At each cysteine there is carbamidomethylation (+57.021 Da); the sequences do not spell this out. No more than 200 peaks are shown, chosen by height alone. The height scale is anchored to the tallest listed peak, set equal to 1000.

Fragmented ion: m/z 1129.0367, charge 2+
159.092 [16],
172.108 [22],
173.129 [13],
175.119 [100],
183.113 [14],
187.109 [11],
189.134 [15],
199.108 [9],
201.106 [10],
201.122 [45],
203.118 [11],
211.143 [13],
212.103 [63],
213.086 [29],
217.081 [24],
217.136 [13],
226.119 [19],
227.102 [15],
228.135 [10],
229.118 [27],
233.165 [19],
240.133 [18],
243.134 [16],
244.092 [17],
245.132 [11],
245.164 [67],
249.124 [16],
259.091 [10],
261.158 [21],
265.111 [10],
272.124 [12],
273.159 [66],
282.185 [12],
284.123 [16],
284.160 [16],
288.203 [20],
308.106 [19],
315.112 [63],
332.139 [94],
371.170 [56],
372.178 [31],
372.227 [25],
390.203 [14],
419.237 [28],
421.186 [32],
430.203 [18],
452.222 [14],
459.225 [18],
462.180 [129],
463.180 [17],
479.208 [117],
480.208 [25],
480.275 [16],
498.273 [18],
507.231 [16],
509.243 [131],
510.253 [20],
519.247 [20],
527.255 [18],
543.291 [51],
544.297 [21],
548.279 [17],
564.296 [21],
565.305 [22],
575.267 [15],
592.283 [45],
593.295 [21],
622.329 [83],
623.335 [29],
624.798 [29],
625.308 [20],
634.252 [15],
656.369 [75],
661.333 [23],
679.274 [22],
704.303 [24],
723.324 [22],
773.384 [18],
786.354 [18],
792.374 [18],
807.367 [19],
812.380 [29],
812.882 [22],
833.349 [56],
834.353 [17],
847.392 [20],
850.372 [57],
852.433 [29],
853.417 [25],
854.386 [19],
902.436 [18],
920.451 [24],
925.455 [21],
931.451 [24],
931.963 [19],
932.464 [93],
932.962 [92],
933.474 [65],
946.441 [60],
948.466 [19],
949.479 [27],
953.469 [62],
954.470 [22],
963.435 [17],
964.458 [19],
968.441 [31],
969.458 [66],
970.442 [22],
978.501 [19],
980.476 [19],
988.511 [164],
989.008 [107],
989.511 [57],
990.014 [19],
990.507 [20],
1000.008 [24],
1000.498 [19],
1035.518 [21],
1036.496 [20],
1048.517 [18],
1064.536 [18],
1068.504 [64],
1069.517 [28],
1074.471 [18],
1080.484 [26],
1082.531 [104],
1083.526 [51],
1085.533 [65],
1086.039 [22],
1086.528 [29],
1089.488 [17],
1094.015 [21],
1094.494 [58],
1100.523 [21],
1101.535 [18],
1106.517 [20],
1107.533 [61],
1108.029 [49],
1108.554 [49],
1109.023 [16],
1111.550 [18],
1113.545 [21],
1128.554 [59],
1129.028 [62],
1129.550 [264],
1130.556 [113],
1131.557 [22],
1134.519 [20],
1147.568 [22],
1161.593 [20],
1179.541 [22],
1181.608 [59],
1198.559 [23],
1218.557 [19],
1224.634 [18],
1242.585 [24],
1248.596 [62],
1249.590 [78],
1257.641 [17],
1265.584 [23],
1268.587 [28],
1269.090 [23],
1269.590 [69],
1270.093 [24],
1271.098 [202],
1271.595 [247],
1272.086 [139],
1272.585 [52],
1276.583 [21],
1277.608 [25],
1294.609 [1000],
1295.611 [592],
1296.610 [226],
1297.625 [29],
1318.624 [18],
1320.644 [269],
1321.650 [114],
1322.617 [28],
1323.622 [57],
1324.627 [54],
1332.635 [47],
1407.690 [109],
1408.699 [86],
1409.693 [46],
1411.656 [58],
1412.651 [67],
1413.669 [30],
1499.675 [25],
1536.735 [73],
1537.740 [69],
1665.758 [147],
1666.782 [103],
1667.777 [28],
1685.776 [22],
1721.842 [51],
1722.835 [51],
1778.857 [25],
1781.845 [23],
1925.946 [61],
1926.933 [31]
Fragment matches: 175.119 -> y1, 452.222 -> y3, 509.243 -> y4, 622.329 -> y5, 852.433 -> y7, 953.469 -> y8, 1082.531 -> y9, 1294.609 -> y11, 1407.690 -> y12, 1536.735 -> y13, 1665.758 -> y14, 1778.857 -> y15, 1925.946 -> y16, 172.108 -> b1, 332.139 -> b2, 479.208 -> b3, 592.283 -> b4, 850.372 -> b6, 1064.536 -> y9-18, 1179.541 -> y10-18, 1276.583 -> y11-18, 315.112 -> b2-17, 462.180 -> b3-17, 575.267 -> b4-17, 704.303 -> b5-17, 833.349 -> b6-17, 946.441 -> b7-17, 564.296 -> a4, 1129.028 -> parent^2, 211.143 -> internal IP, 213.086 -> internal PD, 233.165 -> internal FI-28, 243.134 -> internal IE, 259.091 -> internal EE, 261.158 -> internal FI, 308.106 -> internal CF, 372.178 -> internal IEE, 390.203 -> internal FIE, 519.247 -> internal FIEE, 463.180 -> b3-17 M+1, 480.208 -> b3 M+1, 623.335 -> y5 M+1, 834.353 -> b6-17 M+1, 954.470 -> y8 M+1, 1083.526 -> y9 M+1, 1295.611 -> y11 M+1, 1296.610 -> y11 M+2, 1408.699 -> y12 M+1, 1409.693 -> y12 M+2, 1537.740 -> y13 M+1
Matches:
1) (+43.01)-KCFIEEIPDETMVIGNYR, confident, 99%
Modifications: carbamylation on the N-terminus | Elemental formula: C98H153N25O32S2 | Precursor mass error: +1.5 ppm | Explained intensity: 41% | Bonds covered: 14 of 17 | Protein: Transmembrane emp24 domain-containing protein 9 (TMED9, Q9BVK6) | Protein positions: 48-65 | Observed mass: 2256.059 Da | Order taken from the database: P8-D9, M12-V13, N16-Y17

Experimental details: Sampled organism(s): Homo sapiens. Sample details: strain: LoVo. The digestion used trypsin. The method of fragmentation was HCD.